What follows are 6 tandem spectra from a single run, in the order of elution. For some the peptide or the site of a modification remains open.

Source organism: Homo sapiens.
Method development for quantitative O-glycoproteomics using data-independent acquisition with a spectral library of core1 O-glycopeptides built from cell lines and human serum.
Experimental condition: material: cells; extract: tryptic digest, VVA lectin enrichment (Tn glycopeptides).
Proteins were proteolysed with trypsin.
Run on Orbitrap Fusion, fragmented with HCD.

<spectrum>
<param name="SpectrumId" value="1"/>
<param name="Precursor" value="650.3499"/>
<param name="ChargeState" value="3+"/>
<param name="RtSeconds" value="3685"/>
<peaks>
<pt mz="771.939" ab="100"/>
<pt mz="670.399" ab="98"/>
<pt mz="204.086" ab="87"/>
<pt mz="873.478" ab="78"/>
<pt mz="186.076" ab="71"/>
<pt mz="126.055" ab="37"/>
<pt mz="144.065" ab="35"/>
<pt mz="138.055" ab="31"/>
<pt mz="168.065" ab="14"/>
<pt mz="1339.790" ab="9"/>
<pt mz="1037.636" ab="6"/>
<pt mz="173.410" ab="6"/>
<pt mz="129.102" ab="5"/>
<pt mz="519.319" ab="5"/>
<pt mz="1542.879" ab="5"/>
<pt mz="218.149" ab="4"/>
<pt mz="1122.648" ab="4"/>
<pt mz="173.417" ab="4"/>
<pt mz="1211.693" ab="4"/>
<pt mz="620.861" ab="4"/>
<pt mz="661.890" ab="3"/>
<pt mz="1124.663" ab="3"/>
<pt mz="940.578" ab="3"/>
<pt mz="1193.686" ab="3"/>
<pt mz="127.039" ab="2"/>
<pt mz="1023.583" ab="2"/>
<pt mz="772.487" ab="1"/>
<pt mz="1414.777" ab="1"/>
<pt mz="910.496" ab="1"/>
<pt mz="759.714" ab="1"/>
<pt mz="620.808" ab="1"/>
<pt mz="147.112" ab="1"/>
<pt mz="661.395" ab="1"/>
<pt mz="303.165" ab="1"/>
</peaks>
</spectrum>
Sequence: KSSPPALSAALVAK plus O-linked sugar of composition HexNAc3 (+609.238 Da), site not determined, probability 0.90
Fragment ions:
129.102 y1-H2O
138.055 oxonium HexNAc fragment
144.065 oxonium HexNAc fragment
147.112 y1
168.065 oxonium HexNAc-2H2O
186.076 oxonium HexNAc-H2O
204.086 oxonium HexNAc
218.149 y2
303.165 b3
519.319 y11++
670.399 Y0++
771.939 Y1++
772.487 y8
910.496 b10
940.578 y10
1023.583 b11
1037.636 y11
1122.648 b12
1124.663 y12
1193.686 b13
1211.693 y13
1339.790 Y0
1542.879 Y1

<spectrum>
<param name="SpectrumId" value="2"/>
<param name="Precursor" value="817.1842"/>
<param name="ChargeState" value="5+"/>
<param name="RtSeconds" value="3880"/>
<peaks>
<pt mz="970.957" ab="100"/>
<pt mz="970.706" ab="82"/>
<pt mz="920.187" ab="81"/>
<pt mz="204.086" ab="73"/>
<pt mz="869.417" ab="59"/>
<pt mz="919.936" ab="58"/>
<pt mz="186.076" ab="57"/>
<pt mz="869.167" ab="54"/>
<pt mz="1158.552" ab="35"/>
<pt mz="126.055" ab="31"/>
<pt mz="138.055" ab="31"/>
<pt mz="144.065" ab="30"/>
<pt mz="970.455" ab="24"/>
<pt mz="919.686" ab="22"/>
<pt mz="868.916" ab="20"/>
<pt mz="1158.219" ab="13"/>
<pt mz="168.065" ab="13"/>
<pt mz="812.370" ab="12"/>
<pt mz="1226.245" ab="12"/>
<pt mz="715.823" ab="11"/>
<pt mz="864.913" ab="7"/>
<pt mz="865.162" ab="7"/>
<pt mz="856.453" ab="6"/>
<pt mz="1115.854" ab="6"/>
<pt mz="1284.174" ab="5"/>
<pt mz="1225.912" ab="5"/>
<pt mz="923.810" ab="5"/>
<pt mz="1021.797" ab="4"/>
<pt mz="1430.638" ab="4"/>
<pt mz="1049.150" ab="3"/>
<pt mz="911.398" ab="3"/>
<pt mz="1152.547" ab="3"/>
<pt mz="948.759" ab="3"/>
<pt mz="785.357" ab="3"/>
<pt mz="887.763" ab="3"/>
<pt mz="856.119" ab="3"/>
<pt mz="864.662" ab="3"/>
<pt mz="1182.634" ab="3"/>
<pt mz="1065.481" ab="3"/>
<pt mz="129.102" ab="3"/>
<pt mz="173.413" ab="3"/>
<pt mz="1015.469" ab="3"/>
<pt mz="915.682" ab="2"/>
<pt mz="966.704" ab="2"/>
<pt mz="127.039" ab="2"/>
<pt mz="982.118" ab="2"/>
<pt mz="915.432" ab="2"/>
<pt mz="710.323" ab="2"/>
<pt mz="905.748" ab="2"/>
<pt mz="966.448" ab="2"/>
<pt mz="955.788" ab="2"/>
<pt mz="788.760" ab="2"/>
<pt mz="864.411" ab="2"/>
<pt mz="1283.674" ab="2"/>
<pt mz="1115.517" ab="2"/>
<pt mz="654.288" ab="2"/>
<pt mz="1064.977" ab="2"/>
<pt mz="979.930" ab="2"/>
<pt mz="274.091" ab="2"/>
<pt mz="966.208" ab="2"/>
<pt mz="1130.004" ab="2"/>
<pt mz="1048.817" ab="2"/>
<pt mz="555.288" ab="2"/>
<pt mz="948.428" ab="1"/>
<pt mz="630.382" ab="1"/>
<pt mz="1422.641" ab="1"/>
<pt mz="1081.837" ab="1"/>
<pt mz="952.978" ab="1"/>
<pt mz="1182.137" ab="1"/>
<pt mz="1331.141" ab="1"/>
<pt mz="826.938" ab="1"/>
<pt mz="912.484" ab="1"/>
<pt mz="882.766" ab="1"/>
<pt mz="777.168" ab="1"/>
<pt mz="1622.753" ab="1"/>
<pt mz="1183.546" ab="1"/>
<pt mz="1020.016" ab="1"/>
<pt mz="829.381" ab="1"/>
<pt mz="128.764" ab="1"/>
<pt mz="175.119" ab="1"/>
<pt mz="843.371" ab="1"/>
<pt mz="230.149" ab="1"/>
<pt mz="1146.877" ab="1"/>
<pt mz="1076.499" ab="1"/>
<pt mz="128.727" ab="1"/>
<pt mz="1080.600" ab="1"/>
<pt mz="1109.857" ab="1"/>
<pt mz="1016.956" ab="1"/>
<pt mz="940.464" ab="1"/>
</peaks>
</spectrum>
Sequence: KTVTTVETQNLEGLHHDGQFC(+57.02)HKPC(+57.02)PPGER, carrying O-linked sugar of composition HexNAc3 (+609.238 Da) at an undetermined site, probability 0.90
Fragment ions:
138.055 oxonium HexNAc fragment
144.065 oxonium HexNAc fragment
168.065 oxonium HexNAc-2H2O
175.119 y1
186.076 oxonium HexNAc-H2O
204.086 oxonium HexNAc
230.149 b2
555.288 y5
630.382 b6
710.323 y18+++
785.357 y13++
812.370 y7
868.916 Y0++++
869.167 Y0++++ 13C
869.417 Y0++++ 13C2
887.763 b23+++
911.398 y15++
919.686 Y1++++
919.936 Y1++++ 13C
920.187 Y1++++ 13C2
940.464 y8
948.428 y24+++
948.759 y24+++ 13C
979.930 y16++
1048.817 y27+++
1049.150 y27+++ 13C
1064.977 y18++
1065.481 y18++ 13C
1081.837 y28+++
1115.517 y29+++
1115.854 y29+++ 13C
1158.219 Y0+++
1158.552 Y0+++ 13C
1225.912 Y1+++
1226.245 Y1+++ 13C
1331.141 b23++

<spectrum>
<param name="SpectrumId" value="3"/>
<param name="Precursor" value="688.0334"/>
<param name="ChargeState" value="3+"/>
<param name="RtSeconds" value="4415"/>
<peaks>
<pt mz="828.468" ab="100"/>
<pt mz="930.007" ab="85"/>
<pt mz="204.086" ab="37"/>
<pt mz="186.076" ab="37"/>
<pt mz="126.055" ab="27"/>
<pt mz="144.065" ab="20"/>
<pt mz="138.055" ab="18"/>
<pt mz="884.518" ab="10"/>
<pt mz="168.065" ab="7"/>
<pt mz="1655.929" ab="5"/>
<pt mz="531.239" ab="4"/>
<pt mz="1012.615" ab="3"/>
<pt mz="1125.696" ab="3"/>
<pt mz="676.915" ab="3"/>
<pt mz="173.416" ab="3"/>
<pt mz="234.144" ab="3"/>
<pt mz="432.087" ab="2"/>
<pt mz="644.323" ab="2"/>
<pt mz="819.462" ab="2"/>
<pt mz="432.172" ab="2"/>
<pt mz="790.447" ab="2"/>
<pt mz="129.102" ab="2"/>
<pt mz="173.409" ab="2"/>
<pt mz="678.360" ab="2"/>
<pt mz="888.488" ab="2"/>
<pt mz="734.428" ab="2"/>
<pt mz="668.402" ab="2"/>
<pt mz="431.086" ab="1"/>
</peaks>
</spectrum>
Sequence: STDQVIKPVNVGALSK with O-linked sugar of composition HexNAc2 (+406.159 Da); the site is not settled, probability 0.90
Fragment ions:
129.102 y1-H2O
138.055 oxonium HexNAc fragment
144.065 oxonium HexNAc fragment
168.065 oxonium HexNAc-2H2O
186.076 oxonium HexNAc-H2O
204.086 oxonium HexNAc
234.144 y2
432.172 b4
531.239 b5
644.323 b6
668.402 y13-NH3++
676.915 y13++
734.428 y14++
828.468 Y0++
884.518 y9
930.007 Y1++
1012.615 y10
1125.696 y11
1655.929 Y0

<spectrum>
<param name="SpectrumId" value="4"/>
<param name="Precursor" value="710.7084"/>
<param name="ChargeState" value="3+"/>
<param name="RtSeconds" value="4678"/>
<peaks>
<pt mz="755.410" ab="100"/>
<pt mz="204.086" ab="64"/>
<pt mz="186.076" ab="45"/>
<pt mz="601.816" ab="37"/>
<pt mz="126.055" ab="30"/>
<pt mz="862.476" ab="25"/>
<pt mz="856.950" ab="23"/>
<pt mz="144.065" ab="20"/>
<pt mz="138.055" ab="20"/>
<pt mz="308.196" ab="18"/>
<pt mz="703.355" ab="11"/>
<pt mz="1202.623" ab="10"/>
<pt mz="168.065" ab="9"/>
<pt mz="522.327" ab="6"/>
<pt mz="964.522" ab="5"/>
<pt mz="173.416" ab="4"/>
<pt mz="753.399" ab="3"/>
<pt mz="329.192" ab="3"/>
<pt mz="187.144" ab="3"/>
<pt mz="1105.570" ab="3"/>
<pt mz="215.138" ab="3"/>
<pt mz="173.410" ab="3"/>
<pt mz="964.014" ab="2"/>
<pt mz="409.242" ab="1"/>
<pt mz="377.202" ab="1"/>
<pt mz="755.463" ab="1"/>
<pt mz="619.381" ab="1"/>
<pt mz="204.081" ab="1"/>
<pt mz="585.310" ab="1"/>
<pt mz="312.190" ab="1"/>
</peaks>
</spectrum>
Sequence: TLPPLPPGPTPAQQPGR and O-linked sugar of composition HexNAc2 (+406.159 Da), position not fixed by the fragments, probability 0.90
Fragment ions:
138.055 oxonium HexNAc fragment
144.065 oxonium HexNAc fragment
168.065 oxonium HexNAc-2H2O
186.076 oxonium HexNAc-H2O
187.144 a2
204.086 oxonium HexNAc
215.138 b2
308.196 int. LPP
312.190 b3
329.192 y3
377.202 y7++
409.242 b4
522.327 b5
585.310 y5
601.816 y12++
619.381 b6
753.399 y7
755.410 y15++
862.476 Y0++
964.014 Y1++
964.522 Y1++ 13C
1105.570 y11
1202.623 y12

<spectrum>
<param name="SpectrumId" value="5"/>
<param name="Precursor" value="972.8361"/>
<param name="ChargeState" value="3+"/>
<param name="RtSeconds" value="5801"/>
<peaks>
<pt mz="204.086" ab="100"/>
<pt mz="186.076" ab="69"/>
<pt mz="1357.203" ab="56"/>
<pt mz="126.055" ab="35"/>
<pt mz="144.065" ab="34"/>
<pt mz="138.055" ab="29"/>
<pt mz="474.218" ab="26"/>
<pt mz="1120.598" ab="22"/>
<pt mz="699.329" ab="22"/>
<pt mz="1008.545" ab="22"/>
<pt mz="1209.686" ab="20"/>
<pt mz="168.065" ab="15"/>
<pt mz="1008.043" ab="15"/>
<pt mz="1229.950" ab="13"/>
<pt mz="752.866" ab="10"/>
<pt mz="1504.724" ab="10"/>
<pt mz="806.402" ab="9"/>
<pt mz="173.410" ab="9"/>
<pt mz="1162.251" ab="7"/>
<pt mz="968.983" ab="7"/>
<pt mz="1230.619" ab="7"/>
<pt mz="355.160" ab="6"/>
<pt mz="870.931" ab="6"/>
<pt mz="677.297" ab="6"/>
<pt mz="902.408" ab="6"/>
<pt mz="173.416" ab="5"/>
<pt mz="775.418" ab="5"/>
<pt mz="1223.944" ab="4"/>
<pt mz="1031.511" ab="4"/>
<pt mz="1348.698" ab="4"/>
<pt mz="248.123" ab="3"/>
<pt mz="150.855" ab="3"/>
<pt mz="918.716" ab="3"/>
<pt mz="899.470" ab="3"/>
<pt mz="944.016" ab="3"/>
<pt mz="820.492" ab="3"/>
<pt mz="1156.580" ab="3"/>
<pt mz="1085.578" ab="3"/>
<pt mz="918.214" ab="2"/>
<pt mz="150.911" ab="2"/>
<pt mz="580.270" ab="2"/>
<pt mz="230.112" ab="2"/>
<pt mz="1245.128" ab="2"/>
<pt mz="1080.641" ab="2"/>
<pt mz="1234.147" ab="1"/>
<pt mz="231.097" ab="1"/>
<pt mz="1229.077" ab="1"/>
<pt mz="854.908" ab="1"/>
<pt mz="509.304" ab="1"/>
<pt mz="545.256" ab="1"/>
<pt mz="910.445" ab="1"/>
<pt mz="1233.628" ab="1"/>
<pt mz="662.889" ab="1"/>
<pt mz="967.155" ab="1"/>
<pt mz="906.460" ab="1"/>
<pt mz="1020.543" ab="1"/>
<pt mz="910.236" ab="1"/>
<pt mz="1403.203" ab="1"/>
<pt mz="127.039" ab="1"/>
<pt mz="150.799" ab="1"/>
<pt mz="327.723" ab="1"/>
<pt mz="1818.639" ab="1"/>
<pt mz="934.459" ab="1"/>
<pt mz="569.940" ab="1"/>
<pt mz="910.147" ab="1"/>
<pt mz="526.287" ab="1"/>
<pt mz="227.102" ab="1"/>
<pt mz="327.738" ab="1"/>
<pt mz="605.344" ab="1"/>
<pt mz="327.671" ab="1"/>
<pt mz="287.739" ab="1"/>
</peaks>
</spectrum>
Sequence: unassigned

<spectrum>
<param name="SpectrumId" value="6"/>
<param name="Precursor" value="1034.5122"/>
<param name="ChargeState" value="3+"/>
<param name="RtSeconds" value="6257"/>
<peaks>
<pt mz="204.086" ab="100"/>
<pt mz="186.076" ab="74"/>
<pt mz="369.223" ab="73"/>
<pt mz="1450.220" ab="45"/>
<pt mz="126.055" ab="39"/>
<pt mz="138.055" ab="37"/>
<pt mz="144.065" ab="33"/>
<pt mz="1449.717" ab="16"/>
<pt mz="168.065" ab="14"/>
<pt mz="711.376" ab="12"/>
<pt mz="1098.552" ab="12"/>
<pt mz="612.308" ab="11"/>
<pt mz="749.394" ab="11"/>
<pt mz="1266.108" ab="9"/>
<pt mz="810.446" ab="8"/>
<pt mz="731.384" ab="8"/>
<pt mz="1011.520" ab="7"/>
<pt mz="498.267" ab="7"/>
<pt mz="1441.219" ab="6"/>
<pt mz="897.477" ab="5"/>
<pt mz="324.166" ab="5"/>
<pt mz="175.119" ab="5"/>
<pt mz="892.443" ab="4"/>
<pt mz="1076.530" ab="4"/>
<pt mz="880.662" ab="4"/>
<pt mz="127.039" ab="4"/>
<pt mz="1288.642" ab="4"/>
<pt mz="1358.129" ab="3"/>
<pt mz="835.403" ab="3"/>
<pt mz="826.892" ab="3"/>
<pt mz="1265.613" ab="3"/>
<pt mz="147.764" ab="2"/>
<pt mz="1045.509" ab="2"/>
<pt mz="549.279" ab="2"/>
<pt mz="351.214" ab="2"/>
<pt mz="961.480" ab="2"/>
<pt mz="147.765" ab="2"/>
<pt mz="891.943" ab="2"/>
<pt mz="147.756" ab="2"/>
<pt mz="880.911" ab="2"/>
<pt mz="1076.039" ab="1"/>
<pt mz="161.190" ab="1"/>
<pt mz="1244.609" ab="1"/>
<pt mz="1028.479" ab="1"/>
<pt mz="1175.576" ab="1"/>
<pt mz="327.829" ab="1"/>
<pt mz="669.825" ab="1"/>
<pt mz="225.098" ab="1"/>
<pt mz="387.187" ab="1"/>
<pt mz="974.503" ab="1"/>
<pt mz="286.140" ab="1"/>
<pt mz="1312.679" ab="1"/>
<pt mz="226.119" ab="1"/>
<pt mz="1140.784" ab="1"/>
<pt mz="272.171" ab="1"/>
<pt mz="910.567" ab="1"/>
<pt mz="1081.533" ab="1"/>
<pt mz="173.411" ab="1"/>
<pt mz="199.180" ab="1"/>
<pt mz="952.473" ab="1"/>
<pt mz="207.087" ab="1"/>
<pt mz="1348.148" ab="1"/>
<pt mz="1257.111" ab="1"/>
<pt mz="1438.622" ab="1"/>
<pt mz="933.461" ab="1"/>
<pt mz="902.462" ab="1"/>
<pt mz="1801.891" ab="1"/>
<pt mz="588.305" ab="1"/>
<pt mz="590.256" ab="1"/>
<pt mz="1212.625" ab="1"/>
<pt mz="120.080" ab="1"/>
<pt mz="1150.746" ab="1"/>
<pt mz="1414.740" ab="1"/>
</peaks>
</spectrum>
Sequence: HSVPQSLPQSNYFTTLSNSVVNEPPR and O-linked sugar of composition HexNAc1 (+203.079 Da), position not fixed by the fragments, probability 0.90
Fragment ions:
120.080 imm(F)
138.055 oxonium HexNAc fragment
144.065 oxonium HexNAc fragment
168.065 oxonium HexNAc-2H2O
175.119 y1
186.076 oxonium HexNAc-H2O
204.086 oxonium HexNAc
207.087 b2-H2O
225.098 b2
226.119 int. PQ
272.171 y2
324.166 b3
351.214 y3-H2O
369.223 y3
498.267 y4
549.279 b5
590.256 int. PQSNY
612.308 y5
669.825 b12++
711.376 y6
731.384 b7-H2O
749.394 b7
810.446 y7
835.403 b15-H2O++
891.943 b16-H2O++
892.443 b16-NH3++
897.477 y8
974.503 b9
1011.520 y9
1081.533 y10-NH3
1098.552 y10
1175.576 b11
1265.613 b23++
1312.679 y12
1449.717 Y0++
1450.220 Y0++ 13C